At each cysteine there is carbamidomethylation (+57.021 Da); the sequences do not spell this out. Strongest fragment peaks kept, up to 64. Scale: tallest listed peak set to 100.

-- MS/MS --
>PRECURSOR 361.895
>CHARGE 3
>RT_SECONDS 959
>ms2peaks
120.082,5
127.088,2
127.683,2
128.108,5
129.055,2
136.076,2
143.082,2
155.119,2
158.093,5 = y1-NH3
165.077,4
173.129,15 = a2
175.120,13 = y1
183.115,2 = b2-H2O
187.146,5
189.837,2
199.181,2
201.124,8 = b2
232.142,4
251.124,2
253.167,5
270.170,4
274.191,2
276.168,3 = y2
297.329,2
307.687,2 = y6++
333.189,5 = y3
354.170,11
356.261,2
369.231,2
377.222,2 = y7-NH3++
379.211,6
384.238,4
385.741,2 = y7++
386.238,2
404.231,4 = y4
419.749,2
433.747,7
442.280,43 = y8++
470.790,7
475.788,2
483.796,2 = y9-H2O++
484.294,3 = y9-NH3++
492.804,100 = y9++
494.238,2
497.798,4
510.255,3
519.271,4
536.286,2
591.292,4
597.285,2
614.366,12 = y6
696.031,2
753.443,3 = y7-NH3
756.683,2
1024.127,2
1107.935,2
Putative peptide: VTIRPIAGTR
Match confidence: very high
Mods: none | Molecular formula: C47H86N16O13 | Calculated mass: 1082.6560 Da | Cleavages seen: 8 of 9 | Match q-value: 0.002 | Precursor neutral mass: 1082.663 Da

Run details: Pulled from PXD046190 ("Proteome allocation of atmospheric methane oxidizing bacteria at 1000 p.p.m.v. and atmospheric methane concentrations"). Species listed for the study: Methylocystis rosea SV97 and Methylocapsa palsarum. Experimental condition: strain: MG08; material: cells from filter culture. Proteins were digested with trypsin. Data were collected with HCD fragmentation on Orbitrap Exploris 480.